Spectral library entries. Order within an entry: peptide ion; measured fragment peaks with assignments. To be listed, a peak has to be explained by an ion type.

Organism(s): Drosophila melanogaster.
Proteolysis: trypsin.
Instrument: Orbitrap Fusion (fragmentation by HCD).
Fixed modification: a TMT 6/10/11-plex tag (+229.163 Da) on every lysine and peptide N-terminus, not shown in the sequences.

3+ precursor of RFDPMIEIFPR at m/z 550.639
324.69	100.0 [b3(2+)]
1002.54	40.6 [y8]
532.32	8.6 [y4]
661.37	8.6 [y5]
559.80	7.7 [b7(2+)]
471.23	7.6 [internal PMIE]
631.34	7.5 [b3-NH3]
255.14	7.5 [y2-NH3]
774.45	6.5 [y6]
193.64	5.3 [b1(2+)]
648.37	4.8 [b3]
272.17	4.6 [y2]
120.08	3.8 [Imm-F]
229.10	3.5 [internal PM]
419.24	3.4 [y3]
438.73	3.1 [b5(2+)]
175.12	2.9 [y1]
584.31	2.5 [internal PMIEI]
516.31	2.5 [b2-NH3]
402.21	2.3 [y3-NH3]
859.43	2.3 [b5-NH3]
373.21	2.3 [b4(2+)]
342.18	2.3 [internal PMI]
1118.58	2.2 [b7]
Probability correct: 99%

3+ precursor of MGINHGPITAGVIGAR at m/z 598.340
645.36	100.0 [b4]
744.43	65.8 [y8]
954.57	42.5 [y10]
230.17	38.5 [whole tag]
183.15	36.3 [internal PI-CO]
1011.59	31.7 [y11]
643.39	30.9 [y7]
531.31	28.9 [b3]
420.22	26.2 [b6(2+)]
572.35	25.7 [y6]
418.23	20.7 [b2]
391.71	19.3 [b5(2+)]
175.12	17.3 [y1]
857.52	16.4 [y9]
617.36	14.9 [a4]
839.44	13.4 [b6]
782.42	13.2 [b5]
503.32	13.0 [a3]
754.42	12.6 [a5]
383.20	11.8 [b5-NH3(2+)]
155.08	11.7 [internal GP]
211.14	8.7 [internal PI]
361.21	8.0 [b1]
411.71	7.8 [b6-NH3(2+)]
286.15	7.0 [y3-NH3]
Probability correct: 99%

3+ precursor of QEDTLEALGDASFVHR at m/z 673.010
703.34	100.0 [b4]
888.43	79.9 [y8]
816.43	60.3 [b5]
945.47	59.5 [b6]
602.30	51.9 [b3]
716.38	48.2 [y6]
1016.51	34.5 [b7]
685.33	31.5 [b4-H2O]
175.12	27.0 [y1]
645.35	21.9 [y5]
831.41	19.1 [y7]
1001.51	18.3 [y9]
230.17	13.6 [whole tag]
295.15	12.5 [y2-NH3]
1073.55	12.2 [y10 iso1]
558.31	12.0 [y4]
1072.55	11.9 [y10]
312.18	11.8 [y2]
358.23	11.0 [b1]
788.43	10.5 [a5]
487.27	10.3 [b2]
411.25	10.0 [y3]
243.13	7.7 [internal LE]
917.48	7.3 [a6]
798.42	6.4 [b5-H2O]
675.35	6.1 [a4]
1202.60	5.9 [y11 iso1]
286.14	4.9 [internal LGD]
871.40	4.7 [y8-NH3]
1201.59	4.3 [y11]
870.42	3.9 [y8-H2O]
Probability correct: 99%

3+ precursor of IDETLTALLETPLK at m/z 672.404
586.41	100.0 [y3]
973.54	54.3 [b7]
376.27	47.8 [y1]
688.37	40.4 [b4]
884.49	33.9 [b6-H2O]
687.46	30.4 [y4]
1086.62	28.6 [b8]
902.50	26.6 [b6]
801.45	25.9 [b5]
955.53	23.5 [b7-H2O]
489.36	22.2 [y2]
230.17	21.8 [whole tag]
816.50	20.0 [y5]
293.71	17.9 [y3(2+)]
587.32	11.9 [b3]
798.49	9.7 [y5-H2O]
929.58	9.1 [y6]
458.28	7.6 [b2]
670.36	7.5 [b4-H2O]
243.13	6.3 [internal LE]
197.13	5.1 [internal TL-H2O]
911.58	4.5 [y6-H2O]
343.25	4.4 [b1]
773.46	3.7 [a5]
215.14	3.5 [internal TL]
227.18	3.5 [internal LL]
199.18	3.3 [internal LL-CO]
1058.62	3.1 [a8]
344.23	3.1 [y4(2+)]
Probability correct: 99%

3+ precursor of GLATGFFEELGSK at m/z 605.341
520.33	100.0 [y3]
776.45	79.3 [b6]
120.08	61.9 [Imm-F]
629.38	55.5 [b5]
463.31	24.9 [y2]
376.27	24.0 [y1]
748.45	23.1 [a6]
633.41	22.0 [y4]
923.52	19.9 [b7]
1052.56	16.3 [b8]
277.12	15.4 [internal FE]
1181.60	14.1 [b9]
230.17	13.6 [whole tag]
471.31	11.6 [b3]
572.36	10.0 [b4]
762.45	8.9 [y5]
259.09	7.2 [internal EE]
400.27	7.1 [b2]
502.32	6.9 [y3-H2O]
249.12	6.3 [internal FE-CO]
895.52	5.4 [a7]
241.08	5.2 [internal EE-H2O]
891.50	4.2 [y6]
744.44	4.0 [y5-H2O]
406.16	3.9 [internal FEE]
1024.56	3.8 [a8]
611.37	3.1 [b5-H2O]
1153.60	2.7 [a9]
372.28	2.4 [a2]
287.19	2.2 [b1]
231.10	2.2 [internal EE-CO]
615.40	2.0 [y4-H2O]
443.32	2.0 [a3]
Probability correct: 99%